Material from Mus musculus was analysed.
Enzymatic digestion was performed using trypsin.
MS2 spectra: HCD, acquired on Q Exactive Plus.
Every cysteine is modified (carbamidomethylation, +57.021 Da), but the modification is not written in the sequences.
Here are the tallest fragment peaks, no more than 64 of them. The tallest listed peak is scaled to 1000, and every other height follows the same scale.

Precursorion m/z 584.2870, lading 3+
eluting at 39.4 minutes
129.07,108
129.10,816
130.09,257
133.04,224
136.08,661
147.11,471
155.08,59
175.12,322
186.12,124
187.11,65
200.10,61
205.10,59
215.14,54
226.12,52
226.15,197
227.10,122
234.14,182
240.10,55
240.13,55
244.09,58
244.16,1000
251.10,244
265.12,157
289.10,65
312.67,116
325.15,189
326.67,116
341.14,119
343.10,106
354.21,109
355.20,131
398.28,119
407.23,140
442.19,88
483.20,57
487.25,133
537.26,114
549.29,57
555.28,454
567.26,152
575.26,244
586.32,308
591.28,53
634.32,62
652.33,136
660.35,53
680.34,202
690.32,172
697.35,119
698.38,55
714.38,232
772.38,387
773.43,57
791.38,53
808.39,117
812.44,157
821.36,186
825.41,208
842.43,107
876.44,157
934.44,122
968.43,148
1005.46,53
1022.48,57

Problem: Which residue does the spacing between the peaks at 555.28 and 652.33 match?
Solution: A gap of 97.05 fits proline (P), residue mass 97.05.

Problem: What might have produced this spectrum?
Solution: LPENTPPCQQVDQPK, secure

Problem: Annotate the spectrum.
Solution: 129.10 = y1-H2O, 130.09 = y1-NH3, 133.04 = immonium C(cam), 147.11 = y1, 226.15 = y2-H2O, 244.16 = y2, 341.14 = int. PEN, 354.21 = y3-H2O, 355.20 = y3-NH3, 442.19 = int. PENT, 487.25 = y4, 537.26 = b5-H2O, 555.28 = b5, 586.32 = y5, 634.32 = b6-H2O, 652.33 = b6, 697.35 = y6-NH3, 714.38 = y6, 825.41 = y7-NH3, 842.43 = y7
Apparently also in the isolation window: QACQLCYPK (2+), giving 200.10 = b2, 407.23 = y3, 567.26 = y4, 680.34 = y5, 968.43 = y7